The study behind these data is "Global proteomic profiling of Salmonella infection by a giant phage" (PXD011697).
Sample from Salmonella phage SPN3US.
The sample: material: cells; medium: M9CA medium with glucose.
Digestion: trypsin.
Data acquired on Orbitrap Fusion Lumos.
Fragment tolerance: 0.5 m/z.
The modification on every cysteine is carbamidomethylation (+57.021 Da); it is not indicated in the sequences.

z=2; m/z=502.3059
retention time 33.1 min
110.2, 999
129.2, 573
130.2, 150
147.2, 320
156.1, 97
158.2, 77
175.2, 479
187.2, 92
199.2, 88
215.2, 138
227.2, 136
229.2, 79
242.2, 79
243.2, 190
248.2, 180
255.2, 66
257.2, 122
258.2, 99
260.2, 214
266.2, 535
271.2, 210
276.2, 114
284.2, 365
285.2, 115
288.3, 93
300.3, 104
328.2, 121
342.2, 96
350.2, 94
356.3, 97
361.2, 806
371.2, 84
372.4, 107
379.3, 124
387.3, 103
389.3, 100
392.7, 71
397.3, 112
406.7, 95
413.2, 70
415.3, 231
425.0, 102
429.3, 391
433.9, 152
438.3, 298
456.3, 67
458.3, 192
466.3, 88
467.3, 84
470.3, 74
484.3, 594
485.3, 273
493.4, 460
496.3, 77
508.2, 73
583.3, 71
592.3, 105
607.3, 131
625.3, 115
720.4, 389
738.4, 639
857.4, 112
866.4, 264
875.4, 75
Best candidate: HKIEVLHK
Confidence: near certain
Also possible: none
Molecular formula: C46H78N14O11
Monoisotopic mass: 1002.5974 Da
Error: -0.2 ppm
Intensity explained: 39%
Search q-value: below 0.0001
Protein's organism: Salmonella phage
Assigned peaks:
110.2, 999 unknown
129.2, 573 y1-H2O+
130.2, 150 unknown
147.2, 320 y1+
156.1, 97 unknown
158.2, 77 unknown
175.2, 479 unknown
187.2, 92 unknown
199.2, 88 unknown
215.2, 138 unknown
227.2, 136 unknown
229.2, 79 unknown
242.2, 79 unknown
243.2, 190 unknown
248.2, 180 b2-H2O+
255.2, 66 unknown
257.2, 122 unknown
258.2, 99 unknown
260.2, 214 unknown
266.2, 535 b2+
271.2, 210 unknown
276.2, 114 unknown
284.2, 365 y2+
285.2, 115 unknown
288.3, 93 unknown
300.3, 104 unknown
328.2, 121 unknown
342.2, 96 unknown
350.2, 94 unknown
356.3, 97 unknown
361.2, 806 unknown
371.2, 84 unknown
372.4, 107 unknown
379.3, 124 b3+
387.3, 103 unknown
389.3, 100 unknown
392.7, 71 unknown
397.3, 112 y3+
406.7, 95 unknown
413.2, 70 unknown
415.3, 231 unknown
425.0, 102 unknown
429.3, 391 b7++
433.9, 152 y7++
438.3, 298 unknown
456.3, 67 unknown
458.3, 192 unknown
466.3, 88 unknown
467.3, 84 unknown
470.3, 74 unknown
484.3, 594 unknown
485.3, 273 unknown
493.4, 460 prec-H2O++
496.3, 77 y4+
508.2, 73 b4+
583.3, 71 unknown
592.3, 105 unknown
607.3, 131 b5+
625.3, 115 y5+
720.4, 389 b6+
738.4, 639 y6+
857.4, 112 b7+
866.4, 264 y7+
875.4, 75 unknown